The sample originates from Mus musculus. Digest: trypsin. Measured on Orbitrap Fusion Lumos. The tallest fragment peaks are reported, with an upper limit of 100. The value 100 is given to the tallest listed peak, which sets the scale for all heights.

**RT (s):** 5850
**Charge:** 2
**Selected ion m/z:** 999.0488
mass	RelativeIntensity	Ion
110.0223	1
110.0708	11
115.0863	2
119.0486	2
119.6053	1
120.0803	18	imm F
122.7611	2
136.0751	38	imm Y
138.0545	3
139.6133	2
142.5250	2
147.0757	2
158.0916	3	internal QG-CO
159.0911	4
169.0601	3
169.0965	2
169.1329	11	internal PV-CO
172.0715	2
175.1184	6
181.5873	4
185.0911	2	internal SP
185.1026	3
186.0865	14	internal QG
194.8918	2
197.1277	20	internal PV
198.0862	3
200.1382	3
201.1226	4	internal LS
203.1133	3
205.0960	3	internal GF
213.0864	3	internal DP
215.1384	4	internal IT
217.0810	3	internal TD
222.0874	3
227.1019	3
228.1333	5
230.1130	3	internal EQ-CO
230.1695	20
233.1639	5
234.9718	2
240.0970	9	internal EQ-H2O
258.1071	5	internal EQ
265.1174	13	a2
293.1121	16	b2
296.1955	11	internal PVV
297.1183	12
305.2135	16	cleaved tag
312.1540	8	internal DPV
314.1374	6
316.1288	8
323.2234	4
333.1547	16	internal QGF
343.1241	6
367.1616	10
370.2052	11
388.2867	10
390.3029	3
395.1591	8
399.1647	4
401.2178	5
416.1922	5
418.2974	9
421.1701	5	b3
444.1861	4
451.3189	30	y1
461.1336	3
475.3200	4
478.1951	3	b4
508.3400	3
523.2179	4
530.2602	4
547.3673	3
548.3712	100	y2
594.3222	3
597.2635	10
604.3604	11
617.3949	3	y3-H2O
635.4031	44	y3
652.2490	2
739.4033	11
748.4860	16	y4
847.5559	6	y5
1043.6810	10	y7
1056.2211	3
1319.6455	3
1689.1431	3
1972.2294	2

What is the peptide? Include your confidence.
YEQGFITDPVVLSPK[TMTpro]
Conf.: 99%

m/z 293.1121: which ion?
Ion b2 is the peak at m/z 293.1121: the first 2 residues (YE), charge 1+.